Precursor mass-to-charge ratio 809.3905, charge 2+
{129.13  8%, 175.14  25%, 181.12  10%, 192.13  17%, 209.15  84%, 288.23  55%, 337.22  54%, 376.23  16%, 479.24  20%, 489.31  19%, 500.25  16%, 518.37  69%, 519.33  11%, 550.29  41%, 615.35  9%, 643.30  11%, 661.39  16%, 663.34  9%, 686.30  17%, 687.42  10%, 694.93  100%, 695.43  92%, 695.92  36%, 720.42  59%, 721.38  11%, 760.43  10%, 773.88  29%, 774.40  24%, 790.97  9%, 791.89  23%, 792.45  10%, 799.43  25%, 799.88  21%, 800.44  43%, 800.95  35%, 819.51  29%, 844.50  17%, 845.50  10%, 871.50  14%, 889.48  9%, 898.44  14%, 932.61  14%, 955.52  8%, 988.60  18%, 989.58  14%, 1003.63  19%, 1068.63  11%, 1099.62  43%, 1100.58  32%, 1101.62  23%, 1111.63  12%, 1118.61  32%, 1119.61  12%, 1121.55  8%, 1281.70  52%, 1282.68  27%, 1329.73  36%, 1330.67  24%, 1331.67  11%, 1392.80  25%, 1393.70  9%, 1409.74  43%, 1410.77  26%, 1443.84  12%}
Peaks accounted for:
y4: 479.24
y5 +A: 550.29
y6 +I: 663.34
y7 +G: 720.42
y8 +V: 819.51
y9 +L: 932.61
y10 +A: 1003.63
y11 +D: 1118.61
y12 +Y: 1281.70
y13 +Q: 1409.74
y14^2 +H: 773.88
b2 +AH: 209.15
b3 +Q: 337.22
b4 +Y: 500.25
b5 +D: 615.35
b6 +A: 686.30
b7 +L: 799.43
b8 +V: 898.44
b9 +G: 955.52
b10 +I: 1068.63
y1-H2O: 129.13
b2-NH3: 192.13
b11-H2O: 1121.55
a2: 181.12
a11: 1111.63
p-H2O^2: 800.44
b6 13C: 687.42
y7 13C: 721.38
y11 13C: 1119.61
y12 13C: 1282.68
y13 13C: 1410.77
Proposed peptide: AHQYDALVGIAGC(+57.02)DK (0.99)
Calculated mass: 1616.7617 Da; Error: +2.9 ppm; Explained intensity: 47%; Bond coverage: 11 of 14; Taxon: Nitrosopumilus maritimus; Order taken from the database: G12-K15

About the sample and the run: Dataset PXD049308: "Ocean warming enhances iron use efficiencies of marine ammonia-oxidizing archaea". Material from Nitrosopumilus maritimus SCM1 was analysed. Sample conditions: strain: SCM1; material: whole cells; medium: trace metal clean medium with 1 mM ammonia. Digest: trypsin. Run on Orbitrap Fusion. Low-resolution MS/MS; allow 0.5 m/z on fragment masses.